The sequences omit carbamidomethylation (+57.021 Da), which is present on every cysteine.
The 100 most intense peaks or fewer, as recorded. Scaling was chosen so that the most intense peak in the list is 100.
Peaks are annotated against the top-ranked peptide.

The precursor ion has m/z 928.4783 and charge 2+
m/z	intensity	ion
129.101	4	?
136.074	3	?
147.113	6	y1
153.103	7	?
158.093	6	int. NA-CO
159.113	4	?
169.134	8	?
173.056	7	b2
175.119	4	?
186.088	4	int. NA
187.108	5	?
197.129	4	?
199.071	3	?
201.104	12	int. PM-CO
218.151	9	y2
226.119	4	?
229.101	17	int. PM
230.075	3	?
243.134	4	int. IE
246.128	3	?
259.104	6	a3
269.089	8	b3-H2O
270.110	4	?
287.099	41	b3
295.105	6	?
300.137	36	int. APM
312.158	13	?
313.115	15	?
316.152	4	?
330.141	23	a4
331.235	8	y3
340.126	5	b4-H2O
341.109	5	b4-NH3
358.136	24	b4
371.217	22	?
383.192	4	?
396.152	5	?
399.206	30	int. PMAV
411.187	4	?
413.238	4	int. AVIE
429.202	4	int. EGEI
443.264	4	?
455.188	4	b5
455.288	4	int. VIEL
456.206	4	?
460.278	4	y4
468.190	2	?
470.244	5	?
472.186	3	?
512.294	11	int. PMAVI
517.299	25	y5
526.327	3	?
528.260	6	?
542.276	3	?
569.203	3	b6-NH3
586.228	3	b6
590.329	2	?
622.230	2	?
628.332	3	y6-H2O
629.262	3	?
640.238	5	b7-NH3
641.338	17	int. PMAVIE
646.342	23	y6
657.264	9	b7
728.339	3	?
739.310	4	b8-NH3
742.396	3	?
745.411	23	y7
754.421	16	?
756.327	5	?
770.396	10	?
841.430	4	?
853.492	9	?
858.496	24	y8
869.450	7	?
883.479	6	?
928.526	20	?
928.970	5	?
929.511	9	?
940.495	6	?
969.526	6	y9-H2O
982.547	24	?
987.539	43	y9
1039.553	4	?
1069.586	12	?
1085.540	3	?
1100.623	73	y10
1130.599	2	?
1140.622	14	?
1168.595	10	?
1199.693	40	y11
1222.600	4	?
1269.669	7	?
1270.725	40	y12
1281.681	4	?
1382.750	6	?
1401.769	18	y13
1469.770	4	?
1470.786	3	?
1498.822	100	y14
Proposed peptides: {"GDNAPMAVIELVEGEIAK": 0.99}
PTMs: none | Molecular formula: C80H134N20O28S | Theoretical neutral mass: 1854.9397 Da | Share of listed intensity explained: 67% | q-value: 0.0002

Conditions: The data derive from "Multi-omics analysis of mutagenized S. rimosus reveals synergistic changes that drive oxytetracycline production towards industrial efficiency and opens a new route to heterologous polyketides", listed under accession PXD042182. Source organism: Streptomyces rimosus subsp. rimosus. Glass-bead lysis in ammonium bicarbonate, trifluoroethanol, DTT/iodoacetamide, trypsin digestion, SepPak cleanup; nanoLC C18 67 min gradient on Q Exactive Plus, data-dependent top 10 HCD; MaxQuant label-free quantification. Conditions of this sample: material: cells. Protein cleavage by trypsin. The peak lists were processed by MaxQuant, which moves fragments of known charge to their 1+ m/z.